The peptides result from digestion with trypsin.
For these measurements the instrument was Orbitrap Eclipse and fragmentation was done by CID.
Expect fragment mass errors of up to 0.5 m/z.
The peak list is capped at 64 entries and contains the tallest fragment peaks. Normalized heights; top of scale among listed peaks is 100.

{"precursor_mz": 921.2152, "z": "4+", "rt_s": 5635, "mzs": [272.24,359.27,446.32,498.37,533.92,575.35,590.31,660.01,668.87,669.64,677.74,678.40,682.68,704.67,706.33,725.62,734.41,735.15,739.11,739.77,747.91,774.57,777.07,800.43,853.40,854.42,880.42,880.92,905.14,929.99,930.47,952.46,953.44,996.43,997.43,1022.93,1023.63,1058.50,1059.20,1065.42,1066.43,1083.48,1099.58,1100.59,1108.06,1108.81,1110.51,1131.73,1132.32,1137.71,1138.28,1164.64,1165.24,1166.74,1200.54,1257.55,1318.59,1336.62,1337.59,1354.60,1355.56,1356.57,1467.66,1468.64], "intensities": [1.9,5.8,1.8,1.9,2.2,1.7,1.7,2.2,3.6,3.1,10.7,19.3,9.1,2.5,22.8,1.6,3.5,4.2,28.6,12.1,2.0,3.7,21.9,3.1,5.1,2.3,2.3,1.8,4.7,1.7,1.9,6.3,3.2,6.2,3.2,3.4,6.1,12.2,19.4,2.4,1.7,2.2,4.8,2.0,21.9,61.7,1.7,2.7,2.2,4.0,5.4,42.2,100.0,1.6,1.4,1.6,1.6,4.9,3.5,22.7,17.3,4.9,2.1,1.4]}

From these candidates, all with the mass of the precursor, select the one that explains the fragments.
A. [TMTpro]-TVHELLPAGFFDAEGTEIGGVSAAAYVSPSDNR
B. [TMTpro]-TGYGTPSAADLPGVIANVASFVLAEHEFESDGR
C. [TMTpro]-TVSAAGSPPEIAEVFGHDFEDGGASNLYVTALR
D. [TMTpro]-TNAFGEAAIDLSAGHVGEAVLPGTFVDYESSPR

Answer: D ([TMTpro]-TNAFGEAAIDLSAGHVGEAVLPGTFVDYESSPR).

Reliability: confident, 99%
Peak identities:
* 272.24 = y2 +PR
* 359.27 = y3 +S
* 575.35 = y5 +ES
* 853.40 = y7 +DY
* 952.46 = y8 +V
* 1099.58 = y9 +F
* 1200.54 = y10 +T
* 1257.55 = y11 +G
* 1354.60 = y12 +P
* 677.74 = y12(2+)
* 1467.66 = y13 +L
* 734.41 = y13(2+)
* 1059.20 = y20(2+)
* 706.33 = y20(3+)
* 1138.28 = y22(2+) +SA
* 880.42 = b15(2+)
* 1058.50 = b19(2+)
* 1108.06 = b20(2+) +V
* 1164.64 = b21(2+) +L
* 1336.62 = y12-H2O
* 854.42 = y7 iso1
* 953.44 = y8 iso1
* 1100.59 = y9 iso1
* 1355.56 = y12 iso1
* 1468.64 = y13 iso1